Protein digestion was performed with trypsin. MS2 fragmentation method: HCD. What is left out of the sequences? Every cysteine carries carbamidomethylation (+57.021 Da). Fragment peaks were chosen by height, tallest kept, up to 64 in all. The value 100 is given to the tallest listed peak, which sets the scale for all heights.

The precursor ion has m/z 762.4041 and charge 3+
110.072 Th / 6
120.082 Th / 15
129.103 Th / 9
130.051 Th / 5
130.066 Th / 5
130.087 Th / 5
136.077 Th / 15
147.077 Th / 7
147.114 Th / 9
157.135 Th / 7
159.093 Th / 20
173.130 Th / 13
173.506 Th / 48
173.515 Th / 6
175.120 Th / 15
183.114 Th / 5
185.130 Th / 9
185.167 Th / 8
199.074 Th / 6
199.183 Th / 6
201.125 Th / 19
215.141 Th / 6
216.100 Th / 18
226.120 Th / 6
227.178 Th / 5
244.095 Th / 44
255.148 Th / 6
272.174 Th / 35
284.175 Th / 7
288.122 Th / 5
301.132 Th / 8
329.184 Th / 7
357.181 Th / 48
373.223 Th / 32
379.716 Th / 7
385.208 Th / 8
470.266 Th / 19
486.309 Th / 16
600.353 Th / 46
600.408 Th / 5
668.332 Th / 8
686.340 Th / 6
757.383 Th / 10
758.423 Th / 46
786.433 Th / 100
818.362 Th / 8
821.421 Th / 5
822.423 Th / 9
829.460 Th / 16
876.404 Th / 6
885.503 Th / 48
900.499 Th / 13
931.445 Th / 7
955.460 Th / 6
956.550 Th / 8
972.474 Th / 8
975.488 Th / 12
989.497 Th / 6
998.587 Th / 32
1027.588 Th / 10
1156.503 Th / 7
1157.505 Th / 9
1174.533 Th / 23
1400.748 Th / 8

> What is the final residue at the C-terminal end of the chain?
Residue: arginine (R).

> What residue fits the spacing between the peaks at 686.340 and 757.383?
The residue mass of alanine (A) is 71.037, which matches the gap of 71.043.

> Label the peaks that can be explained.
mz,ion
175.120,y1 +R
272.174,y2 +P
373.223,y3 +T
486.309,y4 +L
600.353,y5 +N
786.433,y6 +W
885.503,y7 +V
998.587,y8 +L
244.095,b2 +NE
357.181,b3 +L
470.266,b4 +L
686.340,b6 +SE
757.383,b7 +A
972.474,b9 +QS
1174.533,b11 +SD
255.148,y2-NH3
385.208,y6-NH3^2+
668.332,b6-H2O
1157.505,b11-NH3
216.100,a2
329.184,a3
173.130,int LS-CO
183.114,int LS-H2O
199.183,int LL-CO
201.125,int LS
215.141,int LT
227.178,int LL
288.122,int SEA
301.132,int WN
159.093,immonium W

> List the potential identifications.
NELLSEAQSSDILVWNLTPR
Confidence: near certain, 99%